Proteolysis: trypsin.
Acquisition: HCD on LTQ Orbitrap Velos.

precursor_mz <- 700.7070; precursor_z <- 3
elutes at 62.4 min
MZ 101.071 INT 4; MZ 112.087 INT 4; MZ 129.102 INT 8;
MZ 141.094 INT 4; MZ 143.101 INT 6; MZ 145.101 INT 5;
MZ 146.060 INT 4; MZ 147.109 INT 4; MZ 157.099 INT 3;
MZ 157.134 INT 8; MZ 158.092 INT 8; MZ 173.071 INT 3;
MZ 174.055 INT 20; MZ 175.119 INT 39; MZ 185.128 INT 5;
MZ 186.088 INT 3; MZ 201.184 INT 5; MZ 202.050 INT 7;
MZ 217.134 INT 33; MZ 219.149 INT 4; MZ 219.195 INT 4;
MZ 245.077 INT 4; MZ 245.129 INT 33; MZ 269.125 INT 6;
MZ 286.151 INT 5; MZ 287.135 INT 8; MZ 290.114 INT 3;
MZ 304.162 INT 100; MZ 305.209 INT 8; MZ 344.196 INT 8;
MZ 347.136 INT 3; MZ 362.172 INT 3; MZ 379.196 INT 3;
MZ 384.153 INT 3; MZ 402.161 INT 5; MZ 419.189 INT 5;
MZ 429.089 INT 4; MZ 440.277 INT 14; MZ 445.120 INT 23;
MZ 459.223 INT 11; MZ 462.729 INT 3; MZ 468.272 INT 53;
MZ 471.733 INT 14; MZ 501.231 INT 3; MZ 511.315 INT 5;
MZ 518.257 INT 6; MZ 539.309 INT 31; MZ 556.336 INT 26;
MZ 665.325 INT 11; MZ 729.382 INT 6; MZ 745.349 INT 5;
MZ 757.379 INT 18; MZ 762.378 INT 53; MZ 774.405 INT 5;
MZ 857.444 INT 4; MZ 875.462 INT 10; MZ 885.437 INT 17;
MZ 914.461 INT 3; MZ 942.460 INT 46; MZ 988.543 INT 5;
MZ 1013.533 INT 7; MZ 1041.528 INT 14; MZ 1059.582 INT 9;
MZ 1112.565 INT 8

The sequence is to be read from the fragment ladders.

Precursor m/z 700.7070 at 3+ works out to 2099.099 Da neutral mass.

y series | from C-terminus | start H2O + H+ (19.018):
y1 175.119: +156.101 = R
y2 304.162: +129.043 = E
y3 419.189: +115.027 = D
y4 518.257: +99.068 = V
y5 665.325: +147.068 = F
y6 762.378: +97.053 = P
y7 875.462: +113.084 = L/I
y8 988.543: +113.081 = L/I
y9 1059.582: +71.039 = A
From the last y ion to the intact peptide (MH+): 1040.52 = a stretch of undetermined residues

Beginning at a proton (1.007), read the b ions from the N-terminus:
b1 468.272: +467.265 = Y with the terminal +304.21
b2 539.309: +71.037 = A
b 757.379: +218.070 = possibly A + M(+15.99), or M + S
b 885.437: +128.058 = Q
b 942.460: +57.023 = G
b 1041.528: +99.068 = V
b 1112.565: +71.037 = A

So far the sequence reads (+304.21)-YA<gap 218.070>QGVALLPFVDER, with masses in place of the unread parts. L = Leu or Ile.

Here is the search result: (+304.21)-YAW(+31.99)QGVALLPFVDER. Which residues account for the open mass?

218.070 Da is W(+31.99), whose residues add up to 218.069.
The whole peptide comes to 2099.099 Da, against 2099.099 measured.

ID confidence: fairly confident, 90%
Peak assignments:
immonium Q 101.071
immonium R-NH3 112.087
int. GV-CO 129.102
int. GV 157.099
int. AL-CO 157.134
y1-NH3 158.092
y1 175.119
int. AL 185.128
int. QG 186.088
int. PF-CO 217.134
int. DE 245.077
int. PF 245.129
y2-H2O 286.151
y2-NH3 287.135
int. AW(+31.99) 290.114
y2 304.162
intact tag 305.209
int. PFV 344.196
int. W(+31.99)Q 347.136
int. FVD 362.172
y3-NH3 402.161
y3 419.189
a1 440.277
int. PFVD 459.223
b1 468.272
y4-NH3 501.231
a2 511.315
y4 518.257
b2 539.309
y5 665.325
a3 729.382
y6-NH3 745.349
b3 757.379
y6 762.378
y7-H2O 857.444
y7 875.462
b4 885.437
a5 914.461
b5 942.460
y8 988.543
a6 1013.533
b6 1041.528
y9 1059.582
b7 1112.565